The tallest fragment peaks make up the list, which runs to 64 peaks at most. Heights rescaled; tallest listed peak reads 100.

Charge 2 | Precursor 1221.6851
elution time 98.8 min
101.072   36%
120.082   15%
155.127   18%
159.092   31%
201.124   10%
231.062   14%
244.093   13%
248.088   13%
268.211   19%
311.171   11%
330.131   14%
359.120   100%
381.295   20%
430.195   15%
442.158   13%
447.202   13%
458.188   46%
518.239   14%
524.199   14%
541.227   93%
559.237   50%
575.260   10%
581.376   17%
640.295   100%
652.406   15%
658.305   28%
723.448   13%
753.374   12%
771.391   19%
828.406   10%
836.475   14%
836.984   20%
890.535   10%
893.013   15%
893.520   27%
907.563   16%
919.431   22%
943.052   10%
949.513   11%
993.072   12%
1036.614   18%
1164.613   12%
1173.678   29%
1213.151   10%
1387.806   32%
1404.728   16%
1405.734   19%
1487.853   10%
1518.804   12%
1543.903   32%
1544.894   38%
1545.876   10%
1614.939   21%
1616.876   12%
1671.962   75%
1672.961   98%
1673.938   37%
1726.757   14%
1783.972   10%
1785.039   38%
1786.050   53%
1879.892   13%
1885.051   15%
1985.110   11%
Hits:
* DDQVTVIGAGVTLHEALAAAELLK[Label:13C(6)15N(2)] (fairly high, 90%)
Mods: a heavy SILAC label on K24 | Formula: C101[13C]6H180N26[15N]2O36 | Monoisotopic mass: 2441.3257 Da | Cleavages seen: 18 of 23 | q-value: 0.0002 | Protein match: Transketolase (TKT, P29401) | Taxon: Homo sapiens
Peak assignments: 101.072 = Q immonium, 155.127 = y(1), 201.124 = VT internal, 231.062 = b(2), 244.093 = DQ internal, 268.211 = y(2), 359.120 = b(3), 381.295 = y(3), 430.195 = a(4), 458.188 = b(4), 541.227 = b(5)-18, 559.237 = b(5), 581.376 = y(5), 640.295 = b(6)-18, 652.406 = y(6), 658.305 = b(6), 723.448 = y(7), 753.374 = b(7)-18, 771.391 = b(7), 828.406 = b(8), 836.475 = y(17)^2, 836.984 = y(17)^2 iso1, 890.535 = y(9)-17, 893.013 = y(18)^2, 893.520 = y(18)^2 iso1, 907.563 = y(9), 993.072 = y(20)^2, 1036.614 = y(10), 1173.678 = y(11), 1213.151 = precursor-17^2, 1387.806 = y(13), 1543.903 = y(15), 1544.894 = y(15) iso1, 1614.939 = y(16), 1671.962 = y(17), 1672.961 = y(17) iso1, 1785.039 = y(18), 1786.050 = y(18) iso1

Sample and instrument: Species: Homo sapiens. Digest: trypsin. The spectra come from Q Exactive, and fragmentation was by HCD.